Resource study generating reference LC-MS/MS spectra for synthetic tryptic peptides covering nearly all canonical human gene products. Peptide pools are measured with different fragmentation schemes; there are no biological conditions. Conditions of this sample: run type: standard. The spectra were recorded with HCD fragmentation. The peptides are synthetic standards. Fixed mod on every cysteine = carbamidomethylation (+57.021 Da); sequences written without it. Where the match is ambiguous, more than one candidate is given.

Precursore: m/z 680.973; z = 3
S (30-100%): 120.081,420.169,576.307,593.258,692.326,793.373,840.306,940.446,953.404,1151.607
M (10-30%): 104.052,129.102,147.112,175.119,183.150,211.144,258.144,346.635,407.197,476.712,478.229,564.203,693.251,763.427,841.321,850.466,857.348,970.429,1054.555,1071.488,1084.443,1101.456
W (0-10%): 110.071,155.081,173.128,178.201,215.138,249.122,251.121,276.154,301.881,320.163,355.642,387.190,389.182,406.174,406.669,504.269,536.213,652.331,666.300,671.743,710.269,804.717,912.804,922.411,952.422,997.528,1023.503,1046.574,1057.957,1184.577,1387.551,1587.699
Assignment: QEDAHEFLMFTVDAMEK
Confidence: 99%
Mods: none | Molecular formula: C89H133N21O30S2 | Calculated mass: 2039.8969 Da | Bond coverage: 11 of 16 | Stretches of unproven order: Q1-E6
Peak assignments:
147.112	y1
276.154	y2
407.197	y3
478.229	y4
593.258	y5
692.326	y6
793.373	y7
940.446	y8
1071.488	y9
1184.577	y10
710.269	b6
355.642	b6++
857.348	b7
970.429	b8
1101.456	b9
129.102	y1-H2O
258.144	y2-H2O
389.182	y3-H2O
564.203	b5-NH3
693.251	b6-NH3
346.635	b6-H2O++
840.306	b7-NH3
420.169	b7-H2O++
952.422	b8-H2O
953.404	b8-NH3
476.712	b8-H2O++
1084.443	b9-NH3
666.300	b11-H2O++
249.122	FT internal
387.190	TVDA internal
104.052	M immonium
110.071	H immonium
120.081	F immonium